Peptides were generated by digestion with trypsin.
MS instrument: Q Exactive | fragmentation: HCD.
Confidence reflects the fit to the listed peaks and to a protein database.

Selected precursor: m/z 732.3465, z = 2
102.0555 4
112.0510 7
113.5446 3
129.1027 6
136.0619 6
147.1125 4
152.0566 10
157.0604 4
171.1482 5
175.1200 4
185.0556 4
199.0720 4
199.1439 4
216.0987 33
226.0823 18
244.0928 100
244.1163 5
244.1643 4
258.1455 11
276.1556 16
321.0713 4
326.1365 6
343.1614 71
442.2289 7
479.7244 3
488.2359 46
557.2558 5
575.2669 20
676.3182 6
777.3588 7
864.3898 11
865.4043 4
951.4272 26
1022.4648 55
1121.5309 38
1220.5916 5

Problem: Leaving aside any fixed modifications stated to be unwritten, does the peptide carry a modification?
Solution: No, there is none to report.

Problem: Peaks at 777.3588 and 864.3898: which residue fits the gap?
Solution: With a residue mass of 87.0320, serine (S) matches the gap of 87.0310.

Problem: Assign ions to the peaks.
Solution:
  147.1125 y(1)
  276.1556 y(2)
  488.2359 y(4)
  575.2669 y(5)
  676.3182 y(6)
  777.3588 y(7)
  864.3898 y(8)
  951.4272 y(9)
  1022.4648 y(10)
  1121.5309 y(11)
  1220.5916 y(12)
  244.0928 b(2)
  343.1614 b(3)
  442.2289 b(4)
  129.1027 y(1)-H2O
  258.1455 y(2)-H2O
  557.2558 y(5)-H2O
  226.0823 b(2)-H2O
  326.1365 b(3)-NH3
  216.0987 a(2)
  171.1482 int(VV-CO)
  199.1439 int(VV)
  102.0555 E immonium

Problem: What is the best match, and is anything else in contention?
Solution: NEVVASSTTSPDEK (confidence 99%)

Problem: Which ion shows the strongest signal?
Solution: That peak, m/z 244.0928, is b(2): the first 2 residues (NE), charge 1+.

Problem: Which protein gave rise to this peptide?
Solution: RNA polymerase II subunit A C-terminal domain phosphatase (Fcp1, Q8MQY2), residues 519 to 532.